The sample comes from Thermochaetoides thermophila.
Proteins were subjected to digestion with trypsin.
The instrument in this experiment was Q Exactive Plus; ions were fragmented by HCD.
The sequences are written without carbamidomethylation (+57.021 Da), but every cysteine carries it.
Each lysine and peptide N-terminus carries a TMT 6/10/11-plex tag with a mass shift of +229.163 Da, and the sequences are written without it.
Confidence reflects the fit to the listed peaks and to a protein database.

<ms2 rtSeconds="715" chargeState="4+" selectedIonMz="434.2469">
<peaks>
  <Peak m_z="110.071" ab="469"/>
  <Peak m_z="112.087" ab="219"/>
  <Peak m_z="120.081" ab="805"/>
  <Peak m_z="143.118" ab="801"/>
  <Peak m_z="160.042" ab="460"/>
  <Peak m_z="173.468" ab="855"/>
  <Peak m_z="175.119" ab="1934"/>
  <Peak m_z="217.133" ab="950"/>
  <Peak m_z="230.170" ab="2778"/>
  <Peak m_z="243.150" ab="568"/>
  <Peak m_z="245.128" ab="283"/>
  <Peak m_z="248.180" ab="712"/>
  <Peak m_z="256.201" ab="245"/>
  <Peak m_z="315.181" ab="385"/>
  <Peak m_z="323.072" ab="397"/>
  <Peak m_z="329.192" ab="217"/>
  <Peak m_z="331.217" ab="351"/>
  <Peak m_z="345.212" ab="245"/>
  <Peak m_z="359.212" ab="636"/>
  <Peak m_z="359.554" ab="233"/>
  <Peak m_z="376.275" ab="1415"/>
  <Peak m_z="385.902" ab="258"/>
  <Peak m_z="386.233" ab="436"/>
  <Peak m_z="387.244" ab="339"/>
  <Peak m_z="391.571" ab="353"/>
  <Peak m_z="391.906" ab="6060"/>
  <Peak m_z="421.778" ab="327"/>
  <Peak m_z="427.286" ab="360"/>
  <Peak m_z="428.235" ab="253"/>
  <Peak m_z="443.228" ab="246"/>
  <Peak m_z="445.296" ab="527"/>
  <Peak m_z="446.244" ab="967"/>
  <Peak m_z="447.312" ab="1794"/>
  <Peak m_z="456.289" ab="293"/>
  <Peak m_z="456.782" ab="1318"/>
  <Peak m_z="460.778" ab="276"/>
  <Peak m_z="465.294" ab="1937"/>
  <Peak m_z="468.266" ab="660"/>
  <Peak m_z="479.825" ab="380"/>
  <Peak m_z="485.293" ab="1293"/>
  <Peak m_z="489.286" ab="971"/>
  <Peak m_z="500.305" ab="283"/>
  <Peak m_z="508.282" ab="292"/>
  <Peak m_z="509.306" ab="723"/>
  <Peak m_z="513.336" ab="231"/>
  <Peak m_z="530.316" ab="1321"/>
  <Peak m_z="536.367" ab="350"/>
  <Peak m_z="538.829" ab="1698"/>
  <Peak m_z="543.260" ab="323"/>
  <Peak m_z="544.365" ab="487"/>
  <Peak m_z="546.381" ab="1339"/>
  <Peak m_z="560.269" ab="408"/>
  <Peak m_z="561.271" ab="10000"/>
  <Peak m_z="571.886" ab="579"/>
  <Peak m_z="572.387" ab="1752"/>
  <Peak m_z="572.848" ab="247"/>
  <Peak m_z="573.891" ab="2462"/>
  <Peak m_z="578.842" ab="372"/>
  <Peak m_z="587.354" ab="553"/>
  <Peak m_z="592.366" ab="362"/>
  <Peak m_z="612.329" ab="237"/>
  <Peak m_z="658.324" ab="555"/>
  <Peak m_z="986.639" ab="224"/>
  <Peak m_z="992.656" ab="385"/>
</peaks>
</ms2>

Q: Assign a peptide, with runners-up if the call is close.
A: ESDPFSKPGRR
Estimated confidence: 99%

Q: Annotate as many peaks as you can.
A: 561.271 = b3+ | 391.906 = y8+++ | 230.170 = cleaved tag | 465.294 = y6++ | 175.119 = y1+ | 538.829 = y7++ | 530.316 = y7-NH3++ | 456.782 = y6-NH3++ | 485.293 = y4+ | 446.244 = b2+ | 217.133 = int(PF-CO) | 120.081 = F immonium | 468.266 = y4-NH3+ | 359.212 = b1+ | 243.150 = y4++ | 658.324 = b4+ | 587.354 = y8++ | 445.296 = int(SK) | 578.842 = y8-NH3++ | 592.366 = int(FSK) | 427.286 = int(SK-H2O) | 331.217 = y2+ | 421.778 = y5++ | 543.260 = b3-H2O+ | 456.289 = y6-H2O++ | 245.128 = int(PF) | 428.235 = b2-H2O+ | 359.554 = y7+++ | 112.087 = R-NH3 immonium

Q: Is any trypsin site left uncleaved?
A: Uncut after R10; total 1.

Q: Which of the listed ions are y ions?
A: y1, y2, y4, y5, y6, y7 and y8.

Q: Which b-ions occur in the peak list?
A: b1, b2, b3 and b4.